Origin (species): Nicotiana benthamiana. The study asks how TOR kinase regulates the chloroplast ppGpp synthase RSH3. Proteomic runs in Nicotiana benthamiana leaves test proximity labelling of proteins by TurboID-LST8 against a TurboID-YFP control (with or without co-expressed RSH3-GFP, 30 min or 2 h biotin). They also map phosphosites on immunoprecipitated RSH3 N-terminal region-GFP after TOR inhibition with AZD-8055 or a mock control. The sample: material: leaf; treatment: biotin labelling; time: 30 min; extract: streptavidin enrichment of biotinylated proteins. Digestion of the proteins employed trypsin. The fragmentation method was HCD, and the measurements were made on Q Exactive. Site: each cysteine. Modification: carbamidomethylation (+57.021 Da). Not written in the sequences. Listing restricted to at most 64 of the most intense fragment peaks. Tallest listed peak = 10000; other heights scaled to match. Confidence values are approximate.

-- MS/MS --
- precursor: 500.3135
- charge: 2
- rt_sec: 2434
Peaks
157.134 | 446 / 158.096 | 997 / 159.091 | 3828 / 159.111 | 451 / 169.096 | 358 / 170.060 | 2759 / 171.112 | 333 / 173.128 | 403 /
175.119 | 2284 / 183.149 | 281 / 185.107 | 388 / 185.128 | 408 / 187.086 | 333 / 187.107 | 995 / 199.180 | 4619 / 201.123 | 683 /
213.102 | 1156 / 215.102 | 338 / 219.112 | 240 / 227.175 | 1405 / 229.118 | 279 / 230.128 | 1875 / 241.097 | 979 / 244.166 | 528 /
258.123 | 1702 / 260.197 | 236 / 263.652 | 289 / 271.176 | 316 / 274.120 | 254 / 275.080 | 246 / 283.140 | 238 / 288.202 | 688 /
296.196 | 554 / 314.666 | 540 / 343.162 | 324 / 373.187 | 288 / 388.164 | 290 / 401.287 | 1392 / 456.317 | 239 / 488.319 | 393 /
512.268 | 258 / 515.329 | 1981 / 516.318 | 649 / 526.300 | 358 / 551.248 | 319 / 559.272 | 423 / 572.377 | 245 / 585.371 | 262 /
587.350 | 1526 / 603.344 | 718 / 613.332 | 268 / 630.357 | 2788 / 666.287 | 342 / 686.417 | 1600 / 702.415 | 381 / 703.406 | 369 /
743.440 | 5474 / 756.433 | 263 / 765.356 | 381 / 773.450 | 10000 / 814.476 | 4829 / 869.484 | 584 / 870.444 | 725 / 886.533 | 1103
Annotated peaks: y7 = 773.450 | a2 = 199.180 | y1 = 175.119 | y6 = 686.417 | y5 = 587.350 | b2 = 227.175 | y3 = 401.287 | y8 = 886.533 | y2 = 288.202 | y4 = 516.318 | b3-18 = 296.196 | y2-17 = 271.176
Assignment: IISVADLIR, 0.99
Calculated monoisotopic mass: 998.6124 Da
Explained intensity: 37%
Cleavages seen: 8 of 8
Precursor neutral mass: 998.612 Da
Likely also present: WAIDNILR [z=2] - b2 = 258.123 | y4 = 515.329 | y5 = 630.357 | y6 = 743.440 | y7 = 814.476